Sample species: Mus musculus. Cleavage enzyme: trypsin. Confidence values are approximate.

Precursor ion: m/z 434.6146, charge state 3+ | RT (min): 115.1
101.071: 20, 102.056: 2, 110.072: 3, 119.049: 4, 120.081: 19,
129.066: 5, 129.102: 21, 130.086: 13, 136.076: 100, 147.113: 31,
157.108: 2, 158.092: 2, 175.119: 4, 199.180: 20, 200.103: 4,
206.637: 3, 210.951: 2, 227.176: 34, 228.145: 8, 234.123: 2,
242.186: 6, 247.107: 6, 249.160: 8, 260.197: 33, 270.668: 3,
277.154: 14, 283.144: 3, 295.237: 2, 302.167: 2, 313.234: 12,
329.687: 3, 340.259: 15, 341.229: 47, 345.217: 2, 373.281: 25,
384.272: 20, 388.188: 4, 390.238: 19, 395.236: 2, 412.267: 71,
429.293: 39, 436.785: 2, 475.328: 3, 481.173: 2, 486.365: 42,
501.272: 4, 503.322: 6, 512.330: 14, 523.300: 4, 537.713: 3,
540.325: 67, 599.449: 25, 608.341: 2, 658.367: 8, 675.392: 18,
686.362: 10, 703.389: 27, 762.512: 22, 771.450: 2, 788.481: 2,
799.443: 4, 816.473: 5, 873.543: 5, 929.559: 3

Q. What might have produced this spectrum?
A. RALAQYLLLLK
Match probability: 99%

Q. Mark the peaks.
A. Q immonium 101.071, y1-H2O 129.102, y1-NH3 130.086, Y immonium 136.076, y1 147.113, LL-CO internal 199.180, AQ internal 200.103, b4 2+ 206.637, LL internal 227.176, b2 228.145, y2-H2O 242.186, YL-CO internal 249.160, y2 260.197, b5 2+ 270.668, YL internal 277.154, a3 313.234, LLL internal 340.259, b3 341.229, y3 373.281, a4 384.272, YLL internal 390.238, b4-NH3 395.236, b4 412.267, y4 486.365, YLLL internal 503.322, a5 512.330, b5-NH3 523.300, b5 540.325, y5 599.449, a6 675.392, b6-NH3 686.362, b6 703.389, y6 762.512, a7 788.481, b7-NH3 799.443, b7 816.473, y7-NH3 873.543, b8 929.559

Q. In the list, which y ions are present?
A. y1, y2, y3, y4, y5 and y6.

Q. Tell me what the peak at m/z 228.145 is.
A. mz=228.145; ion=b2; description=the first 2 residues (RA), charge 1+

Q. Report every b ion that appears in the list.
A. b2, b3, b4, b5, b6, b7 and b8.